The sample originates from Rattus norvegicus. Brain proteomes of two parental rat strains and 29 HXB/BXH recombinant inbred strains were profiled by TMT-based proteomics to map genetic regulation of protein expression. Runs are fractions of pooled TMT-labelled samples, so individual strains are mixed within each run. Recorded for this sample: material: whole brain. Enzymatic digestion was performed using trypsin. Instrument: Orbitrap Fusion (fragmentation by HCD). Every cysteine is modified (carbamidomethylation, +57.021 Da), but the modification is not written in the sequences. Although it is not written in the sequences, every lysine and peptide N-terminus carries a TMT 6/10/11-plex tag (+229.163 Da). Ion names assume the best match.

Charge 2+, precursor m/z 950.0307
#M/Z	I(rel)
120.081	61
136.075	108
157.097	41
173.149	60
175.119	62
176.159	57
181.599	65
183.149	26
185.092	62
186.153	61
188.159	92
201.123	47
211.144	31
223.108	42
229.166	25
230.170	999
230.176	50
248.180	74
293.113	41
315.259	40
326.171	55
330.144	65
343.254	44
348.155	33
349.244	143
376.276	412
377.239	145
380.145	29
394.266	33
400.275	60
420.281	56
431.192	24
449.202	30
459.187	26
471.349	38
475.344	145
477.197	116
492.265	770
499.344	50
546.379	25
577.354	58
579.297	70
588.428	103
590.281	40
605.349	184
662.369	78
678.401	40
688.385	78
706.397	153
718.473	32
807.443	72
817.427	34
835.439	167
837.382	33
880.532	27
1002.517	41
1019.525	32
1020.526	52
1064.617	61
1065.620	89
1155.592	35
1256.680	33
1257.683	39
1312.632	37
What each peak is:
120.081	immonium F
136.075	immonium Y
157.097	internal-PS-CO
185.092	internal-PS
230.170	whole tag
293.113	internal-YE
330.144	internal-PSY-H2O
348.155	internal-PSY
349.244	a1
376.276	y1
377.239	b1
380.145	internal-SYE
475.344	y2
477.197	internal-EPSY
492.265	b2
577.354	a3
588.428	y3
590.281	internal-PSYEL
605.349	b3
678.401	a4
688.385	b4-H2O
706.397	b4
807.443	a5
817.427	b5-H2O
835.439	b5
880.532	y5
1019.525	b7
1064.617	y7
Interpretation: FDLTEPSYELVK, probability 99%
Mods: only the fixed ones
Elemental formula: C83[13C]8H141N15[15N]2O26
Calculated monoisotopic mass: 1898.0443 Da
Error: +1.4 ppm
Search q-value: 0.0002
From protein: Teneurin transmembrane protein 3 (Tenm3, A0ABK0M886)
Observed mass: 1898.047 Da